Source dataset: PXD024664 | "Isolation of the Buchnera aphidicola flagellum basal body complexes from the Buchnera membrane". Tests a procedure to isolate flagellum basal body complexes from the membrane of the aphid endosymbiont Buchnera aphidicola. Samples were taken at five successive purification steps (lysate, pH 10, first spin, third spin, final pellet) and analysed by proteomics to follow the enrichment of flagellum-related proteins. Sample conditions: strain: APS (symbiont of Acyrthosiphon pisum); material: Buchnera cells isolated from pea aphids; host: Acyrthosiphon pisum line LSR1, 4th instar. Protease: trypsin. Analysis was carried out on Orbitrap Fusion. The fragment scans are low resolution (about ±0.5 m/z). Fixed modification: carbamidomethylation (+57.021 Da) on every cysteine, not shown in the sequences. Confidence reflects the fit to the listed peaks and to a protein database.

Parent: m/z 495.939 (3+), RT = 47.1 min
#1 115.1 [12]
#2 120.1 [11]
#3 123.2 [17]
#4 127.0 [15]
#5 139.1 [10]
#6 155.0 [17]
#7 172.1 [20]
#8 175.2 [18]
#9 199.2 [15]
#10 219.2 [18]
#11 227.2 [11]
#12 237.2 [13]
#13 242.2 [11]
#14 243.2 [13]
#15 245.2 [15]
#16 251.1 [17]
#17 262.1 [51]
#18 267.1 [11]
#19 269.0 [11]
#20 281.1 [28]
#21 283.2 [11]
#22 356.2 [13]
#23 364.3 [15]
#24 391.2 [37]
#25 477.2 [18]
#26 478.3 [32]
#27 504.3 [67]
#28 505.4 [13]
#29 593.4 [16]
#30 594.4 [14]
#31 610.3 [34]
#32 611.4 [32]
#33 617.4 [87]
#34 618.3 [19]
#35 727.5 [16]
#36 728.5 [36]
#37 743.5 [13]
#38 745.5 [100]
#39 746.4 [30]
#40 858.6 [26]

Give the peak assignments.
y1 +R 175.2
y2 +S 262.1
y3 +E 391.2
y4 +L 504.3
y5 +L 617.4
y6 +Q 745.5
y7 +L 858.6
b2 +GN 172.1
y6-H2O 727.5
b2-NH3 155.0
b7-H2O 610.3
a3 or y2-NH3 245.2
y4 M+1 505.4
y5 M+1 618.3
y6 M+1 746.4

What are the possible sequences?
{"GNTGANLLQLLESR": "near certain"}